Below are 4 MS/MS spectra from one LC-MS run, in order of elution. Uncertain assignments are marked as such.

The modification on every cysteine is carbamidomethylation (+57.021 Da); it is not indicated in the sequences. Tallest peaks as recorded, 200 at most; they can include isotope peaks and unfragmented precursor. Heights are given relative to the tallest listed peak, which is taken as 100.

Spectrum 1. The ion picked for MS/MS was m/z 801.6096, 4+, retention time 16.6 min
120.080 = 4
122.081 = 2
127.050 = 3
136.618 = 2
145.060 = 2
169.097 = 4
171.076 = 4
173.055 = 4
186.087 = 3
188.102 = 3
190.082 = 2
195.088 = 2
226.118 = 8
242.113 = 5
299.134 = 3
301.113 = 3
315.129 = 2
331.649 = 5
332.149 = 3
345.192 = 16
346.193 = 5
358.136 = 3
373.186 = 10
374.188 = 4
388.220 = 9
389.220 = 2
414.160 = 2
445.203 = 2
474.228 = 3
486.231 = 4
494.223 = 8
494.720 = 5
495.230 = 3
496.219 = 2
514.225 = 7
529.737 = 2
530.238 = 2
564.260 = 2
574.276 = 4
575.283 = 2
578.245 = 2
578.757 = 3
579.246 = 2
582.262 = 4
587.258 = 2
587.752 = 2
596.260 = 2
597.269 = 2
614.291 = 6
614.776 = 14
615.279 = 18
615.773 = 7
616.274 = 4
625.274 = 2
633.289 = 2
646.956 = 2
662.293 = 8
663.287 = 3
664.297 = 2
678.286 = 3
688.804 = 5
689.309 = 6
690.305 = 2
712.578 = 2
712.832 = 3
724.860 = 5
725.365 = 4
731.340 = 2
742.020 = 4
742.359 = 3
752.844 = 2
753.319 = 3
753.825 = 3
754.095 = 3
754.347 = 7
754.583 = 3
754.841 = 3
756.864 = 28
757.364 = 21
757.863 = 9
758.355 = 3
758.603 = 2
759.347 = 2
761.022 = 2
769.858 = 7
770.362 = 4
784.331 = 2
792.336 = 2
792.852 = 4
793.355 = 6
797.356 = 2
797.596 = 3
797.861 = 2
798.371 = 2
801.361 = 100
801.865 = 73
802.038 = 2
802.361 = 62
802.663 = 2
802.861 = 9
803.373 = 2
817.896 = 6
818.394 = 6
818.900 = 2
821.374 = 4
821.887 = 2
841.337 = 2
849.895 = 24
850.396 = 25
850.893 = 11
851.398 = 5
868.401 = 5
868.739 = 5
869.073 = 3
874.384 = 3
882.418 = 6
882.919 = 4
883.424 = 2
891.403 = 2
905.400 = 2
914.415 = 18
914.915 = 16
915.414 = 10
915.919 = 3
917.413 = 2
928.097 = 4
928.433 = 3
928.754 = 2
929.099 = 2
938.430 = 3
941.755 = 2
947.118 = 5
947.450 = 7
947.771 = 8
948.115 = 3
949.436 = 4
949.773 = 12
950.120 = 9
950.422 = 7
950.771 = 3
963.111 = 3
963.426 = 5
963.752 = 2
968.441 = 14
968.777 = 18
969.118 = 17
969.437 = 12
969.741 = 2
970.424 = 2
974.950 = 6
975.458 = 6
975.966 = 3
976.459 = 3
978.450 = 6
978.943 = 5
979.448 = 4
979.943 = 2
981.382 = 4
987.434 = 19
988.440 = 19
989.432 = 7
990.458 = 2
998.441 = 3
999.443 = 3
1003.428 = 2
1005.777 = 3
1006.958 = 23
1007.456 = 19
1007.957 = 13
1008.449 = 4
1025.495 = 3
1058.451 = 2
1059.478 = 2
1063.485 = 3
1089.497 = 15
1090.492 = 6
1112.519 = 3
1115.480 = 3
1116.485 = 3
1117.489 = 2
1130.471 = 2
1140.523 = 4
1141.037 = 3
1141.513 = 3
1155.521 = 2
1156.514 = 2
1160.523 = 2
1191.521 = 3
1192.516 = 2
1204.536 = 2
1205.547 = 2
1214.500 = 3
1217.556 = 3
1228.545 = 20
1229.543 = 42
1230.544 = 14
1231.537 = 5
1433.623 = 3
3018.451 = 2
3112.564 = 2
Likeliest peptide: GDQGPM[Oxidation]GHQGPIGQEGEP[Oxidation]GRPGSP[Oxidation]GLP[Oxidation]GM[Oxidation]P[Oxidation]GR (very weak, 15%); alternatively GDQGP[Oxidation]MGHQGPIGQEGEPGRP[Oxidation]GSP[Oxidation]GLP[Oxidation]GM[Oxidation]P[Oxidation]GR (very weak, 10%); alternatively GDQGP[Oxidation]MGHQGPIGQEGEP[Oxidation]GRPGSP[Oxidation]GLP[Oxidation]GM[Oxidation]P[Oxidation]GR (very weak, 10%)
Same sequence; the site is what is uncertain.
Labelled peaks for the first candidate:
- a2, 145.060
- b2, 173.055
- internal-PGS, 242.113
- b3, 301.113
- internal-GQE, 315.129
- y6(2+), 331.649
- y6(2+) isotope, 332.149
- y3, 345.192
- y3 isotope, 346.193
- b4, 358.136
- b12-H2O(2+), 587.258
- b12-NH3(2+), 587.752
- b12(2+), 596.260
- y6, 662.293
- b14(2+), 688.804
- b14(2+) isotope, 689.309
- y15-CH4SO(2+), 724.860
- y15-CH4SO(2+) isotope, 725.365
- b15(2+), 753.319
- b15(2+) isotope, 753.825
- y15(2+), 756.864
- y15(2+) isotope, 757.364
- y15(2+) 2nd isotope, 757.863
- y7-NH3, 758.355
- precursor-NH3(4+), 797.356
- y17-CH4SO(2+), 817.896
- y17-CH4SO(2+) isotope, 818.394
- y17-CH4SO(2+) 2nd isotope, 818.900
- y16(2+), 821.374
- y17(2+), 849.895
- y17(2+) isotope, 850.396
- y17(2+) 2nd isotope, 850.893
- y17(2+) 3rd isotope, 851.398
- y18-CH4SO(2+), 882.418
- y18-CH4SO(2+) isotope, 882.919
- y18-CH4SO(2+) 2nd isotope, 883.424
- y18-H2O(2+), 905.400
- y18(2+), 914.415
- y18(2+) isotope, 914.915
- y18(2+) 2nd isotope, 915.414
- y18(2+) 3rd isotope, 915.919
- y28(3+), 949.436
- y28(3+) isotope, 949.773
- y29(3+), 968.441
- y29(3+) isotope, 968.777
- y29(3+) 2nd isotope, 969.118
- y19(2+), 978.450
- b10, 981.382
- y20-NH3(2+), 998.441
- y20(2+), 1006.958
- y20(2+) isotope, 1007.456
- y20(2+) 2nd isotope, 1007.957
- y11-CH4SO, 1025.495
- y21(2+), 1063.485
- y11, 1089.497
- y11 isotope, 1090.492
- y23(2+), 1140.523
- b12, 1191.521
- b12 isotope, 1192.516

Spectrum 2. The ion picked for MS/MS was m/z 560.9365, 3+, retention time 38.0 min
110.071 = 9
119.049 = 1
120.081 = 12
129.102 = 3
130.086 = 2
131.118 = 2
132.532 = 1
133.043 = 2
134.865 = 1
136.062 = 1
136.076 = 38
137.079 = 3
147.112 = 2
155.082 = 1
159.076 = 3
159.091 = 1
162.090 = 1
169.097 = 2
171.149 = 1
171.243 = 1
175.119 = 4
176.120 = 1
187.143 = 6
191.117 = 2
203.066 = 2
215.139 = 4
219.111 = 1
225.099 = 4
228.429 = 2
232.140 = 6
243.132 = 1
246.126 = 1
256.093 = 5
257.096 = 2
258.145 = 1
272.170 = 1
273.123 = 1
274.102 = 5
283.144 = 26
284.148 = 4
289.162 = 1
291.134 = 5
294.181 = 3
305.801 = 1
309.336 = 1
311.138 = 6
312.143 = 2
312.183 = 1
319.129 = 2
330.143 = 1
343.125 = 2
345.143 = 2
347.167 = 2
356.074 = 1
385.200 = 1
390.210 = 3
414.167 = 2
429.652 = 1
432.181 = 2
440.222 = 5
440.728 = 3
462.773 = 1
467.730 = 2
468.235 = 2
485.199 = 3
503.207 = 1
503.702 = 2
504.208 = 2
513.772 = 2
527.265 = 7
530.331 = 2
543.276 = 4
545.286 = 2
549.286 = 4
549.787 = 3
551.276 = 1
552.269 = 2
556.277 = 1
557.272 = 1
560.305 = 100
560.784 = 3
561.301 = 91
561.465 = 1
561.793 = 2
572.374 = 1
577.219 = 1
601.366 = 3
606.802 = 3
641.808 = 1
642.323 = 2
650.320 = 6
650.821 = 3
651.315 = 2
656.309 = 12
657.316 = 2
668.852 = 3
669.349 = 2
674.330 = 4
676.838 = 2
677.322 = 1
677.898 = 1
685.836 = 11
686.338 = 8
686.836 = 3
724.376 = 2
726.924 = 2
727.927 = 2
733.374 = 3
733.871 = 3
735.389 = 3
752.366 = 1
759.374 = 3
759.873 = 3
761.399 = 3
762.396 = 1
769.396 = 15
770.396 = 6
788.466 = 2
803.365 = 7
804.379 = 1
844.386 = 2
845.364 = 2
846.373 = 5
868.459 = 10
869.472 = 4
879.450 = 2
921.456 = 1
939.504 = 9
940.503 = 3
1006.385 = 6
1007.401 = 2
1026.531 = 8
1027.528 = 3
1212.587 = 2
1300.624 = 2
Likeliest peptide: YFASDASAVIEHTNR (very strong, 99%)
Theoretical neutral mass: 1679.7903 Da
Stretches of unproven order: none
Labelled peaks:
- imm. H, 110.071
- imm. F, 120.081
- imm. Y, 136.076
- imm. Y isotope, 137.079
- internal-AS, 159.076
- y1, 175.119
- y1 isotope, 176.120
- internal-FA-CO, 191.117
- internal-SD, 203.066
- internal-IE-CO, 215.139
- internal-FA, 219.111
- internal-IE, 243.132
- internal-ASD-H2O, 256.093
- internal-ASD-H2O isotope, 257.096
- internal-SAV, 258.145
- internal-ASD, 274.102
- a2, 283.144
- a2 isotope, 284.148
- y2, 289.162
- b2, 311.138
- b2 isotope, 312.143
- y6(2+), 385.200
- y3, 390.210
- y9(2+), 513.772
- y4, 527.265
- y10(2+), 549.286
- y10(2+) isotope, 549.787
- y11(2+), 606.802
- y12-NH3(2+), 641.808
- y12(2+), 650.320
- y12(2+) isotope, 650.821
- y5, 656.309
- y5 isotope, 657.316
- y13-H2O(2+), 676.838
- y13-NH3(2+), 677.322
- y13(2+), 685.836
- y13(2+) isotope, 686.338
- y13(2+) 2nd isotope, 686.836
- y6-NH3, 752.366
- y14(2+), 759.374
- y14(2+) isotope, 759.873
- y6, 769.396
- y6 isotope, 770.396
- y7, 868.459
- y8, 939.504
- y8 isotope, 940.503
- y9, 1026.531
- y9 isotope, 1027.528
- y11, 1212.587

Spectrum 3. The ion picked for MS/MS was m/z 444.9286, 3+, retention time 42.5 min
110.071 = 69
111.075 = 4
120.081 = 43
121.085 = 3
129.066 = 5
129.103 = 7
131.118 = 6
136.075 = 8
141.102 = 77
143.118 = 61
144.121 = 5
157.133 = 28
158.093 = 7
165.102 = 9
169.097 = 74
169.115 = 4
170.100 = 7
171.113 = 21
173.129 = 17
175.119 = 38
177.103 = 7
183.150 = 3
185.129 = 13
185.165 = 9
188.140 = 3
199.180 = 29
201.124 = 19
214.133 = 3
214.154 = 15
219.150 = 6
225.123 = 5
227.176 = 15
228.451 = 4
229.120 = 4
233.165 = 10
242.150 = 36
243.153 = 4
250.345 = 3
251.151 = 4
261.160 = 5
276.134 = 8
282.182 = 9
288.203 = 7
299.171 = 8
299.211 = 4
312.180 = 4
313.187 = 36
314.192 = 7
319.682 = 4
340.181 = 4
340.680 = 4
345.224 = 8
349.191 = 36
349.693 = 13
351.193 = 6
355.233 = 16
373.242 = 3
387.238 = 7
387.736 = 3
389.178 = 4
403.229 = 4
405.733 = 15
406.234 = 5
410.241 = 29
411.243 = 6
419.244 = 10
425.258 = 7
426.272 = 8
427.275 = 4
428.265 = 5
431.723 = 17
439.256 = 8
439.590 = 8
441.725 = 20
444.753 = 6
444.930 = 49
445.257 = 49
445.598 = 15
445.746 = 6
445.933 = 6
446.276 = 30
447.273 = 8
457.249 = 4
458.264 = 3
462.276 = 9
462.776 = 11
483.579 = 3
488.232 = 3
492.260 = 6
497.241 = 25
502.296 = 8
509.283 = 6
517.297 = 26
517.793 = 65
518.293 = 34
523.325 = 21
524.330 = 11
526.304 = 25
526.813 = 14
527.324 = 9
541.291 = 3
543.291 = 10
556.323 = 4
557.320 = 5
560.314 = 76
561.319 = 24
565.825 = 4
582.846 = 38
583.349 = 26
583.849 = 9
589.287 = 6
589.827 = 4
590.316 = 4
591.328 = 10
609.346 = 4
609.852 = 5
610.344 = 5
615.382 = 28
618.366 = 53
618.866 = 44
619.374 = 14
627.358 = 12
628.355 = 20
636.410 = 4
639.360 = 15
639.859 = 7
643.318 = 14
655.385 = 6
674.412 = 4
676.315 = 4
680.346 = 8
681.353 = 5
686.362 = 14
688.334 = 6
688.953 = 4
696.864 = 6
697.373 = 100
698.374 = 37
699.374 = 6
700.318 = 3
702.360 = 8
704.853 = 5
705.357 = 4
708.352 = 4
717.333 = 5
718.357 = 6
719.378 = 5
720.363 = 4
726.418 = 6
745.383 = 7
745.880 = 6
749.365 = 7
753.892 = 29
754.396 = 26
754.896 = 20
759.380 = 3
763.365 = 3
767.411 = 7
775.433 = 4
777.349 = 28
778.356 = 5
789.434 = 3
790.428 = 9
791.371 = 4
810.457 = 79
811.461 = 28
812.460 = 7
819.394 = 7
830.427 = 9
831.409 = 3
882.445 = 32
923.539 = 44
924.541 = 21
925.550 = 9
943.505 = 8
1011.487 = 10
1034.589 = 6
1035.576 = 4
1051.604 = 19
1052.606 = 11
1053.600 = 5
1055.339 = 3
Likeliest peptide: PAIQILHNTGLR (very strong, 99%)
Theoretical neutral mass: 1331.7674 Da
Stretches of unproven order: N8-T9
Labelled peaks:
- imm. H, 110.071
- imm. H isotope, 111.075
- a2, 141.102
- internal-GL-CO, 143.118
- internal-GL-CO isotope, 144.121
- internal-AI-CO, 157.133
- y1-NH3, 158.093
- b2, 169.097
- b2 isotope, 170.100
- internal-GL, 171.113
- y1, 175.119
- internal-AI, 185.129
- internal-IL-CO, 199.180
- internal-IQ-CO, 214.154
- internal-IL, 227.176
- internal-IQ, 242.150
- internal-IQ isotope, 243.153
- internal-LH, 251.151
- b3, 282.182
- y2, 288.203
- internal-AIQ, 313.187
- internal-AIQ isotope, 314.192
- y6-H2O(2+), 340.181
- y6-NH3(2+), 340.680
- y3, 345.224
- y6(2+), 349.191
- y6(2+) isotope, 349.693
- internal-IQI, 355.233
- b7(2+), 387.238
- b7(2+) isotope, 387.736
- y7(2+), 405.733
- y7(2+) isotope, 406.234
- b4, 410.241
- b4 isotope, 411.243
- internal-AIQI, 426.272
- internal-AIQI isotope, 427.275
- y4-H2O, 428.265
- precursor-NH3(3+), 439.256
- precursor-NH3(3+) isotope, 439.590
- precursor(3+), 444.930
- y8(2+), 462.276
- y9-H2O(2+), 517.297
- y9-NH3(2+), 517.793
- y9-NH3(2+) isotope, 518.293
- b5, 523.325
- b5 isotope, 524.330
- y9(2+), 526.304
- y5-NH3, 543.291
- y5, 560.314
- y5 isotope, 561.319
- y10(2+), 582.846
- y10(2+) isotope, 583.349
- y10(2+) 2nd isotope, 583.849
- y11-NH3(2+), 609.852
- y11(2+), 618.366
- y11(2+) isotope, 618.866
- b6, 636.410
- y6-NH3, 680.346
- y6-NH3 isotope, 681.353
- y6, 697.373
- y6 isotope, 698.374
- y6 2nd isotope, 699.374
- y7, 810.457
- y7 isotope, 811.461
- y7 2nd isotope, 812.460
- y8, 923.539
- y8 isotope, 924.541
- y8 2nd isotope, 925.550
- y9, 1051.604
- y9 isotope, 1052.606

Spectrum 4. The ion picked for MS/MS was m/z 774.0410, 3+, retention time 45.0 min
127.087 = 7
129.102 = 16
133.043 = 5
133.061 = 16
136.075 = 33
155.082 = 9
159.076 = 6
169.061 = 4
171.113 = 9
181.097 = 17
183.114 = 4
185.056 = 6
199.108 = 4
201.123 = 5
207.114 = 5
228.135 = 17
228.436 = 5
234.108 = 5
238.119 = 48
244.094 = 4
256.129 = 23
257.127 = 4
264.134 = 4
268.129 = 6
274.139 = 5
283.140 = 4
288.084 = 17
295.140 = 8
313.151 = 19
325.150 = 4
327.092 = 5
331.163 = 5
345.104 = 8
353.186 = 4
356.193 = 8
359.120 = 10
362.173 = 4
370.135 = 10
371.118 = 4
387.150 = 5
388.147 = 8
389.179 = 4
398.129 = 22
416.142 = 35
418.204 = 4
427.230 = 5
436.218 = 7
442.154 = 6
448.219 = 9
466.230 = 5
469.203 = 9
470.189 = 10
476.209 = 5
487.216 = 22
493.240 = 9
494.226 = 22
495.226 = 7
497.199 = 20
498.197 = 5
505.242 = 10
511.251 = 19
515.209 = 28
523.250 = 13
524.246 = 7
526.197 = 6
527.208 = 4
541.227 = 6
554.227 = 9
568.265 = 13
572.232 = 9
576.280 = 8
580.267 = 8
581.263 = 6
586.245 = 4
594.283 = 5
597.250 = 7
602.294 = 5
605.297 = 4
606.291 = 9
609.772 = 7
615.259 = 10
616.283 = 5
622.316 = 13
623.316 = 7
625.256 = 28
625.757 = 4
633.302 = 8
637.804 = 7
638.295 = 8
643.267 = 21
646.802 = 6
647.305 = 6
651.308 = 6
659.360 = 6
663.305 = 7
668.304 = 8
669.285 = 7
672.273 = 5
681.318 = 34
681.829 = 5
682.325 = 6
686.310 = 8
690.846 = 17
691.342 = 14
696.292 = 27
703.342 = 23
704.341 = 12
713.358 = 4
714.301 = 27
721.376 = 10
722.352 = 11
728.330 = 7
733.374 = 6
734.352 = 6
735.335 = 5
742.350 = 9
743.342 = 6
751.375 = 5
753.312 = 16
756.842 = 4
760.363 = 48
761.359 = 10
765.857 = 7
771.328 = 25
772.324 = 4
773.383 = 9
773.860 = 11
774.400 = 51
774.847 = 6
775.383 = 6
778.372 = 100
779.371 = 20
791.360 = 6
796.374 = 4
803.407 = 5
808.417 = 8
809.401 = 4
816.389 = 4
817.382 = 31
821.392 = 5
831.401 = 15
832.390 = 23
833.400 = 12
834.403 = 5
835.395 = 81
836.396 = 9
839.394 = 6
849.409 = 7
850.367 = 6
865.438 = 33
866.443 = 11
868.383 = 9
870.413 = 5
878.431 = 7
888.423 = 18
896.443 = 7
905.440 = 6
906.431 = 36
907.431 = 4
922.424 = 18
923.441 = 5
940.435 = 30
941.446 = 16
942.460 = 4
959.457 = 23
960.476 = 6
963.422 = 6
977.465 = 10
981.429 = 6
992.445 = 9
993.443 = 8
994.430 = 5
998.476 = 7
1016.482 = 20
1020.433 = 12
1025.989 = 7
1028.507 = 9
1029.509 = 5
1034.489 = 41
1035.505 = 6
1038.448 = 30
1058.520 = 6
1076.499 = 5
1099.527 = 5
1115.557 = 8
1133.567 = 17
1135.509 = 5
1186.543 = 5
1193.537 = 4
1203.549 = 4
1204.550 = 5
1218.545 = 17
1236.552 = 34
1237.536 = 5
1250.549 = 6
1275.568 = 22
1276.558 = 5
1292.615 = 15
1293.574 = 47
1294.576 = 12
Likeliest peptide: LSLEGDHSTPPSAYGSVKPYTN (strong, 90%)
Theoretical neutral mass: 2319.1019 Da
Stretches of unproven order: L1-S2, L3-S8, P10-S12, P19-Y20
Labelled peaks:
- y1, 133.061
- imm. Y, 136.075
- b2-H2O, 183.114
- b2, 201.123
- y2, 234.108
- y4-H2O, 476.209
- y4, 494.226
- y4 isotope, 495.226
- b12-H2O(2+), 602.294
- y5-NH3, 605.297
- y5, 622.316
- y5 isotope, 623.316
- y12-H2O(2+), 633.302
- b13-H2O(2+), 637.804
- b13(2+), 646.802
- b13(2+) isotope, 647.305
- y13-H2O(2+), 681.829
- y13-H2O(2+) isotope, 682.325
- y13(2+), 690.846
- y13(2+) isotope, 691.342
- y6, 721.376
- b14(2+), 728.330
- b7-H2O, 734.352
- b15(2+), 756.842
- b16-H2O(2+), 791.360
- y7, 808.417
- b8-H2O, 821.392
- b8, 839.394
- y8, 865.438
- y8 isotope, 866.443
- b18-NH3(2+), 905.440
- b9-H2O, 922.424
- b9, 940.435
- b9 isotope, 941.446
- y9, 1028.507
- y9 isotope, 1029.509
- b20-NH3(2+), 1035.505
- y10, 1099.527
- b12-H2O, 1203.549
- b12-H2O isotope, 1204.550
- b13, 1292.615

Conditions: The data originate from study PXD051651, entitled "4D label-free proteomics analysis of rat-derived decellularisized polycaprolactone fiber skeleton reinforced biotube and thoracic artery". The sample was obtained from Rattus norvegicus. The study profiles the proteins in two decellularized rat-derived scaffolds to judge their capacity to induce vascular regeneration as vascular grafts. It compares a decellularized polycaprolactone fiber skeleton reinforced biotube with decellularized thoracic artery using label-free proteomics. Digestion protease: trypsin. Precursors were fragmented using HCD; instrument: Orbitrap Fusion.